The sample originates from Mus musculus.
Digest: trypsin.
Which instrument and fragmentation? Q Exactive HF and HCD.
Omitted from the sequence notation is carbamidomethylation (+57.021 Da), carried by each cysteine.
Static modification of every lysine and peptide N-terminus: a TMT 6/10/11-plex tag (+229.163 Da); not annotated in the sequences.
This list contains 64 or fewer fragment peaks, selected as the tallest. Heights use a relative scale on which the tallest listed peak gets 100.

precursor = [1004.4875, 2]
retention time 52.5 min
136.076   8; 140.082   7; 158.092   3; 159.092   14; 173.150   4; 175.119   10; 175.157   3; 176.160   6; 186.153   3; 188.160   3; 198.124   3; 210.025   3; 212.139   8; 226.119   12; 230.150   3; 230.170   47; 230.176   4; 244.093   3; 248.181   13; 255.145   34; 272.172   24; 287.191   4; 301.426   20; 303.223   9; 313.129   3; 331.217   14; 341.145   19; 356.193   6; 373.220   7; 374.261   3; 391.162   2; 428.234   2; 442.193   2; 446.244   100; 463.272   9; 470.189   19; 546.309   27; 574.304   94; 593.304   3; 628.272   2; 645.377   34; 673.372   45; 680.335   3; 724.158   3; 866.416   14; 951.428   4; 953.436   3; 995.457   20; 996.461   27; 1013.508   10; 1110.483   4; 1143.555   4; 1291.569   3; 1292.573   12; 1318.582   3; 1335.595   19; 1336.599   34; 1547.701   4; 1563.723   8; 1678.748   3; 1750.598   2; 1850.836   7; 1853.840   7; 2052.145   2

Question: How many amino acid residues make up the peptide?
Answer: Peptide length = 15 residues.

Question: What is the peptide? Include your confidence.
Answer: TDQVPQDEWSGYTPR (near certain, 99%)

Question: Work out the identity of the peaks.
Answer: 175.119 -> y1, 272.172 -> y2, 373.220 -> y3, 593.304 -> y5, 680.335 -> y6, 866.416 -> y7, 995.457 -> y8, 1110.483 -> y9, 1335.595 -> y11, 331.217 -> b1, 446.244 -> b2, 574.304 -> b3, 673.372 -> b4, 1013.508 -> b7, 158.092 -> y1-NH3, 255.145 -> y2-NH3, 356.193 -> y3-NH3, 428.234 -> b2-H2O, 303.223 -> a1, 546.309 -> a3, 645.377 -> a4, 198.124 -> internal-PQ-CO, 226.119 -> internal-PQ, 244.093 -> internal-DQ, 341.145 -> internal-PQD, 470.189 -> internal-PQDE, 136.076 -> Y immonium, 159.092 -> W immonium, 230.170 -> cleaved tag